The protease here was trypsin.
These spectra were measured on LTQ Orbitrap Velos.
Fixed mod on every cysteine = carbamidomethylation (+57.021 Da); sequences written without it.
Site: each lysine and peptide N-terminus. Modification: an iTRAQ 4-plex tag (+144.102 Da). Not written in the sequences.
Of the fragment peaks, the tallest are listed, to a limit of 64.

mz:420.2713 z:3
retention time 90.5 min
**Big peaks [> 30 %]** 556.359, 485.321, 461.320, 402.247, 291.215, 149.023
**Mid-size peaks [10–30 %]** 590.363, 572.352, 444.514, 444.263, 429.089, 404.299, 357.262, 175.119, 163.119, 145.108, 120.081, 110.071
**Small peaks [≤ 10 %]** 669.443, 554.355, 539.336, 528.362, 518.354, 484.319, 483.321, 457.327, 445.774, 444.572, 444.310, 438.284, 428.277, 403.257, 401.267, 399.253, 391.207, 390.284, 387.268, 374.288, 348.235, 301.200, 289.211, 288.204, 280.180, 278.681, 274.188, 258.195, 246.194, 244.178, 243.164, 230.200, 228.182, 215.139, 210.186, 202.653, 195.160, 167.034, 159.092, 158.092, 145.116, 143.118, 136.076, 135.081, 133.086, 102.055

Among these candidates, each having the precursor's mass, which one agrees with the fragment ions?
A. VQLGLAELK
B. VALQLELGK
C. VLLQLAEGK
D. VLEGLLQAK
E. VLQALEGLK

E = VLQALEGLK. b and y ions matched in the spectrum: 5 for A, 7 for B, 4 for C, 3 for D and 10 for E.

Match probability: 0.99
Ion assignments: {"291.215": "y1", "404.299": "y2", "202.653": "y2^2", "461.320": "y3", "590.363": "y4", "244.178": "b1", "357.262": "b2", "485.321": "b3", "556.359": "b4", "669.443": "b5", "274.188": "y1-NH3", "387.268": "y2-NH3", "572.352": "y4-H2O", "539.336": "b4-NH3", "457.327": "a3", "528.362": "a4", "102.055": "imm(E)", "145.108": "cleaved tag"}